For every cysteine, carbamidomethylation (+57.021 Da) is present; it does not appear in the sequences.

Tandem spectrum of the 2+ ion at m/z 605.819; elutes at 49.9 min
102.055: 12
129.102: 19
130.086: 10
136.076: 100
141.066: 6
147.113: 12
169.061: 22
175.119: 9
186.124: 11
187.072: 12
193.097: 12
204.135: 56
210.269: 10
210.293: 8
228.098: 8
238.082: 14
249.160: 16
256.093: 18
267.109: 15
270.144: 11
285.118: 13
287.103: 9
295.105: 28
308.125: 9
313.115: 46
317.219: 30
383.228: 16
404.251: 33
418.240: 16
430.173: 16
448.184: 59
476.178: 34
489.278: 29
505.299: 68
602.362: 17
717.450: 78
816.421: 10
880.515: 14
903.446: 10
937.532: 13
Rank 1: EGSGYIVTSIGK - 0.99
Molecular formula: C53H87N13O19; Explained intensity: 64%; Bond coverage: 9 of 11; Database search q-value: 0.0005; Stretches of unproven order: E1-G2, I6-V7
Fragment assignments: 102.055 = a1+, 129.102 = y1-H2O+, 130.086 = y1-NH3+, 136.076 = imm(Y), 147.113 = y1+, 169.061 = b2-H2O+, 186.124 = y2-H2O+, 187.072 = b2+, 204.135 = y2+, 256.093 = b3-H2O+, 308.125 = SGY internal, 313.115 = b4-H2O+, 317.219 = y3+, 404.251 = y4+, 476.178 = b5-H2O+, 505.299 = y5+, 717.450 = y7+, 880.515 = y8+, 937.532 = y9+

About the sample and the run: Sample source (organism): Clostridioides difficile 630. The study characterises CotL, a spore coat protein of Clostridioides difficile needed for assembly of the spore coat and exosporium. Shotgun proteomics of purified spores was used to identify spore proteins. Only one run, from strain 630 spores, is deposited here. Proteins were cut into peptides with trypsin. Mass spectrometer: Q Exactive HF. Fragmentation method: HCD.